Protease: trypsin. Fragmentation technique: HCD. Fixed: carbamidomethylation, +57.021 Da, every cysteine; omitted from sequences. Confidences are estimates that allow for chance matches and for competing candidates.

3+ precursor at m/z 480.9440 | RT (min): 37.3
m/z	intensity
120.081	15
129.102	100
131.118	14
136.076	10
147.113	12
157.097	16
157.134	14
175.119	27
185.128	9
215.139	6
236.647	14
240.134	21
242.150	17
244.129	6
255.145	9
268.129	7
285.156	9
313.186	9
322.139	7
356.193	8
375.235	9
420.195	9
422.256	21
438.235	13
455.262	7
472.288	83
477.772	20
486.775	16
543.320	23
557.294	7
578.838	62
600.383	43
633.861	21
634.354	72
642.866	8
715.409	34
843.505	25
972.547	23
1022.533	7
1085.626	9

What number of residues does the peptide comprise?
Number of residues: 12.

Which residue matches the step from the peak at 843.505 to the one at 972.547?
The residue mass of glutamate (E) is 129.043, which matches the gap of 129.042.

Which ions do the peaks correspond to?
y1 +R = 175.119 | y3 +SL = 375.235 | y4 +P = 472.288 | y4++ = 236.647 | y5 +K = 600.383 | y6 +D = 715.409 | y7 +K = 843.505 | y7++ = 422.256 | y8 +E = 972.547 | y8++ = 486.775 | y9 +L = 1085.626 | y9++ = 543.320 | y10++ +A = 578.838 | y11++ +Q = 642.866 | b1 +[Carbamyl]-L = 157.097 | b2 +Q = 285.156 | b3 +A = 356.193 | b11++ = 633.861 | y4-NH3 = 455.262 | y8-H2O++ = 477.772 | y11-NH3++ = 634.354 | b2-NH3 = 268.129 | a1 = 129.102 | internal AL-CO = 157.134 | internal AL = 185.128 | internal KD = 244.129 | internal QAL = 313.186

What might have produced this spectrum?
#1 [Carbamyl]-LQALEKDKPSLR | 0.99

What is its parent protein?
Ribonuclease inhibitor (RNH1, P13489), residues 447 to 458.

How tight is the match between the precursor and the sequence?
Using the theoretical m/z of 480.9438, one obtains an error of +0.4 ppm.

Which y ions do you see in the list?
y1, y3, y4, y5, y6, y7, y8, y9, y10 and y11.

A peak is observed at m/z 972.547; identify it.
m/z 972.547 = y8; the last 8 residues (EKDKPSLR), charge 1+.